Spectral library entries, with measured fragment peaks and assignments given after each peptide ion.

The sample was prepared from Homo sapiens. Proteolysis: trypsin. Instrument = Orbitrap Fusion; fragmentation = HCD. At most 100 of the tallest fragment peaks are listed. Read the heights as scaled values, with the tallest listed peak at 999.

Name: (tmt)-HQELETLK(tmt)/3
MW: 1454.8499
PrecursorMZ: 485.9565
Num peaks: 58
170.121 75
173.150 77
175.119 39
175.157 69
184.117 80 b1++
185.091 37
186.150 36
187.144 135 TL-CO internal
192.631 256
197.128 48 TL-H2O internal
213.087 77
215.137 84 TL internal
226.278 209
230.170 607 whole tag
230.197 55
234.149 181
241.082 61
243.136 77 EL internal
247.196 45
247.647 34
248.147 652 b2++
248.179 84
258.107 44 QE internal
290.157 163
298.671 395
304.154 154 b3-NH3++
312.668 809 b3++
331.253 42
339.234 130 a1
346.207 105
361.200 39
367.228 776 b1
369.210 150 b4++
375.270 49
376.275 999 y1
433.729 64 b5++
489.359 399 y2
495.285 365 b2
546.377 57
590.405 465 y3
596.333 106 a3
600.388 41
607.313 40
617.424 40
623.334 43
624.330 647 b3
701.442 132 y4-H2O
709.427 47
719.445 285 y4
737.408 92 b4
738.423 53
796.510 37
812.480 51
814.515 66 y5-H2O
815.503 104 y5-NH3
832.538 54 y5
838.449 37
866.454 55 b5
Probability: 0.99